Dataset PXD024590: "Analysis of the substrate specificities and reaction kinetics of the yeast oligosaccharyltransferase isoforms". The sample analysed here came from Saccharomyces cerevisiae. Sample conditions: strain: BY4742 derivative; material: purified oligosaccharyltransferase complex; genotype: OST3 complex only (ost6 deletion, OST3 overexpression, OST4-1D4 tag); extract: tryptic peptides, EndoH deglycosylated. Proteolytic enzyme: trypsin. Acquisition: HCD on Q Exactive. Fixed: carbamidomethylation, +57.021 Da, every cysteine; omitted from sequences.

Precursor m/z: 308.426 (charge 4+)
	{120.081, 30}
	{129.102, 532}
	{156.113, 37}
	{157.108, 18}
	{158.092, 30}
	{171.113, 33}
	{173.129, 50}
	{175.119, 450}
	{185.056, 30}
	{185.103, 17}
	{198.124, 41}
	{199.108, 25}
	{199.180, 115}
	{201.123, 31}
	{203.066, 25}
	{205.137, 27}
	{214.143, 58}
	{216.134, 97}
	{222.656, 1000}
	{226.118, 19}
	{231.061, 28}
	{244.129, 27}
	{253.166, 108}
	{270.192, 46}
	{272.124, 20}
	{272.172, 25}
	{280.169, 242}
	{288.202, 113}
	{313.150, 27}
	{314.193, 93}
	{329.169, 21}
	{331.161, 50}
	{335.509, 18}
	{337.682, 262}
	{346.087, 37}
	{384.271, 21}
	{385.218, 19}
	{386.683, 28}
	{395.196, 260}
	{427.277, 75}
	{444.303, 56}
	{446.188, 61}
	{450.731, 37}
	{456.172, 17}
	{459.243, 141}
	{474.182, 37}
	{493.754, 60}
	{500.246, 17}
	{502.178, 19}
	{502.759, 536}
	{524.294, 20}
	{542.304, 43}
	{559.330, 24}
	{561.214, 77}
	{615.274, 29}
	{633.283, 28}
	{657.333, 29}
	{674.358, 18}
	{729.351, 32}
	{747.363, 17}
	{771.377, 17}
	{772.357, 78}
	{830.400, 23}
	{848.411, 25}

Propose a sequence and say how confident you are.
IISKDDDLRR
P(correct): 99%
Alternatives: nothing close

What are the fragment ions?
175.119 (y(1) +R); 444.303 (y(3) +LR); 222.656 (y(3)²⁺); 559.330 (y(4) +D); 280.169 (y(4)²⁺); 674.358 (y(5) +D); 337.682 (y(5)²⁺); 395.196 (y(6)²⁺ +D); 459.243 (y(7)²⁺ +K); 502.759 (y(8)²⁺ +S); 335.509 (y(8)³⁺); 157.108 (y(1)-H2O); 158.092 (y(1)-NH3); 314.193 (y(2)-NH3); 427.277 (y(3)-NH3); 214.143 (y(3)-NH3²⁺); 542.304 (y(4)-NH3); 657.333 (y(5)-NH3); 329.169 (y(5)-NH3²⁺); 771.377 (y(6)-H2O); 772.357 (y(6)-NH3); 386.683 (y(6)-NH3²⁺); 493.754 (y(8)-H2O²⁺); 199.180 (a(2)); 173.129 (int IS-CO); 198.124 (int SK-H2O); 201.123 (int IS); 203.066 (int DD-CO); 216.134 (int SK); 231.061 (int DD); 244.129 (int KD); 270.192 (int LR); 313.150 (int SKD-H2O); 331.161 (int SKD); 346.087 (int DDD); 385.218 (int DLR); 446.188 (int SKDD); 474.182 (int KDDD); 500.246 (int DDLR)

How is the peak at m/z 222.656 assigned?
Peak at m/z 222.656, assigned y(3)²⁺: the last 3 residues (LRR), charge 2+.

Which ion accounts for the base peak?
At m/z 222.656: y(3)²⁺, corresponding to the last 3 residues (LRR), charge 2+.

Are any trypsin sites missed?
2, after K4 and R9.

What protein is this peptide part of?
Nucleoporin NUP82 (NUP82, P40368), residues 570 to 579.